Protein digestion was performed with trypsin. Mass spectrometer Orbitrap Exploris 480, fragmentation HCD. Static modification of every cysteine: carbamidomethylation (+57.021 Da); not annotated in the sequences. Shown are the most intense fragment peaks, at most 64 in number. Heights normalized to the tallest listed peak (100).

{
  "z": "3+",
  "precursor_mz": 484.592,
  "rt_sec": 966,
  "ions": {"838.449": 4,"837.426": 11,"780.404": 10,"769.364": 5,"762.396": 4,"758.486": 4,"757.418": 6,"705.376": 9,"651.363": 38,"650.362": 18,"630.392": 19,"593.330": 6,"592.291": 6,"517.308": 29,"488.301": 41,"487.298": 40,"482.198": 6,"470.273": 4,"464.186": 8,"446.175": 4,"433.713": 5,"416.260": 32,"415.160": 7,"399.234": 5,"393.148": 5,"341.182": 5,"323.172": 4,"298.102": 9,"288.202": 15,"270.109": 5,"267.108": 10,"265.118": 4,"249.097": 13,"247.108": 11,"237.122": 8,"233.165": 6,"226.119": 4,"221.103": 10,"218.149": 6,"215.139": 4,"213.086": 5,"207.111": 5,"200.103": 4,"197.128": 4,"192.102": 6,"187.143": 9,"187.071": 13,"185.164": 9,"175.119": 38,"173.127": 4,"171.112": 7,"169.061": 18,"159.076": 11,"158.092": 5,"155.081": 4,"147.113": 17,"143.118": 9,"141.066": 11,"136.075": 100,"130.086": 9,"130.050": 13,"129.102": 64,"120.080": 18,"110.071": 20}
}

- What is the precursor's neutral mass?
  With 1.00728 as the proton mass, (m/z − 1.00728) × 3 = 1450.754 Da.

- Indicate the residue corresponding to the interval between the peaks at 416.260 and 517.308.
  The peaks are 101.048 apart, matching threonine (T) with residue mass 101.048.

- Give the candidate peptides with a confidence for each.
    EHGSAPDKLTLQR, probability 98%

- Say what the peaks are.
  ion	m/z
y1	175.12
y3	416.26
y4	517.31
imm(H)	110.07
y5	630.39
b2-H2O	249.10
b2	267.11
b5-H2O	464.19
b5	482.20
y11²⁺	593.33
b4-H2O	393.15
y3-NH3	399.23
y1-NH3	158.09
internal PDK	341.18
y6	758.49

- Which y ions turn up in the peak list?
  y1, y3, y4, y5, y6 and y11.

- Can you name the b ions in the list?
  b2 and b5.